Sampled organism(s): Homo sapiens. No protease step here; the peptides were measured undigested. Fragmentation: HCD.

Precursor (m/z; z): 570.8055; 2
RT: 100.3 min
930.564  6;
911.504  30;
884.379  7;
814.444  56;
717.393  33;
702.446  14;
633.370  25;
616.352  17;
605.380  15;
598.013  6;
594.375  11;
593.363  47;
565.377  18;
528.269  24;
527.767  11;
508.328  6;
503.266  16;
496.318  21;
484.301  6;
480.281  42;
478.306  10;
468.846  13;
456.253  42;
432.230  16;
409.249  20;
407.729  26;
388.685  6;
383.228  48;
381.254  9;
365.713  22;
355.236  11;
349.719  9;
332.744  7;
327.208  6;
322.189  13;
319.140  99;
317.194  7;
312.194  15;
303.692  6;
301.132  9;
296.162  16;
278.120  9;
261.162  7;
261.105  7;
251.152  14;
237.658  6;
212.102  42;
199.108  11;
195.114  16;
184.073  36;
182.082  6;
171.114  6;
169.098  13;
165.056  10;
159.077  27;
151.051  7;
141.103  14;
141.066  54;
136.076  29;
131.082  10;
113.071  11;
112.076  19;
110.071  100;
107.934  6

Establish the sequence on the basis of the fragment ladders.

The precursor has m/z 570.8055 and charge 2+, which gives a neutral mass of 1139.596 Da.

The y series goes from the C-terminus, and its starting value is water plus a proton (19.018):
y1 182.082: +163.064 = Y
y2 319.140: +137.058 = H
y3 432.230: +113.090 = L/I
y4 503.266: +71.036 = A
y5 616.352: +113.086 = L/I
y6 717.393: +101.041 = T
y7 814.444: +97.051 = P
y8 911.504: +97.060 = P
Gap between the last y ion and the whole peptide (MH+): 229.10 = a gap consistent with Q + T

Sequence with mass gaps: [229.10]PPTLALHY. I and L are not distinguished.

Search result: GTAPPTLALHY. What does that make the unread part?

- GTA: calculated 229.106, observed 229.10
Calculated mass 1139.598 Da; observed 1139.596 Da.

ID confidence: 99%
Ion assignments: H immonium = 110.071; y(2) = 319.140; y(7) = 814.444; b(2)-H2O = 141.066; internal PTLA = 383.228; y(8)(2+) = 456.253; b(3)-H2O = 212.102; internal PPTLA = 480.281; y(6) = 717.393; y(8) = 911.504; Y immonium = 136.076; b(2) = 159.077; y(7)(2+) = 407.729; internal PTLAL = 496.318; internal PPTL = 409.249; y(5) = 616.352; y(4) = 503.266; y(3) = 432.230; internal PP = 195.114; internal PPT = 296.162; internal PTL = 312.194; internal LH = 251.152; internal AP-CO = 141.103; internal AP = 169.098; internal ALH = 322.189; internal PT = 199.108; a(2) = 131.082; y(2)-H2O = 301.132; y(1) = 182.082; internal PT-CO = 171.114